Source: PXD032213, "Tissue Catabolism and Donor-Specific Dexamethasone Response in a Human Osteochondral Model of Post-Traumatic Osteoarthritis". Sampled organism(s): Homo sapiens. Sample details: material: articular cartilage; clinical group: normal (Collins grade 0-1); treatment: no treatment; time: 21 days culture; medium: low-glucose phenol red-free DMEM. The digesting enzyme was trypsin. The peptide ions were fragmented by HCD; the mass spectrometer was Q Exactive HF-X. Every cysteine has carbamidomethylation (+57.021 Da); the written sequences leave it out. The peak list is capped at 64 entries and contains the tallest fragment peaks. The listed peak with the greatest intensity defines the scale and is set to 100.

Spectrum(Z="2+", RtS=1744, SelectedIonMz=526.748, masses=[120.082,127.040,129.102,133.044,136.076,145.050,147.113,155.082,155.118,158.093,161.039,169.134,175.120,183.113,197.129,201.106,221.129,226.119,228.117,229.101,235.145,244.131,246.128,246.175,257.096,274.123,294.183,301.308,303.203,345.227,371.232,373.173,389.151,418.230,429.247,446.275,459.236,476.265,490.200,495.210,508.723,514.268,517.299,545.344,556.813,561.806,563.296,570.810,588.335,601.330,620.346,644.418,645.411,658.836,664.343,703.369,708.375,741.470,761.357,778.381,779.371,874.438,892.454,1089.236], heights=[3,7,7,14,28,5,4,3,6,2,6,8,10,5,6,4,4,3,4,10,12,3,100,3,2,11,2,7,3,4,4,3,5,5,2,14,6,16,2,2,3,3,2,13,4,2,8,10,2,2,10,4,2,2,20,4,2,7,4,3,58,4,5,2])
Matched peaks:
175.120: y1 +R
476.265: y4 +PGF
563.296: y5 +S
664.343: y6 +T
779.371: y7 +N[Deamidated]
892.454: y8 +I
274.123: b2 +CI
389.151: b3 +N[Deamidated]
490.200: b4 +T
158.093: y1-NH3
459.236: y4-NH3
761.357: y7-H2O
874.438: y8-H2O
133.044: a1
246.128: a2
155.082: internal PG
120.082: immonium F
Peptide call: CIN[Deamidated]TSPGFR
Certainty: secure
Not ruled out: none close
Molecular formula: C44H69N13O15S
Theoretical neutral mass: 1051.4757 Da
Intensity explained: 52%
Backbone bonds with an ion: 6 of 8
Source protein: Cartilage oligomeric matrix protein (COMP, P49747)
Residues: 142-150
Taxon: Homo sapiens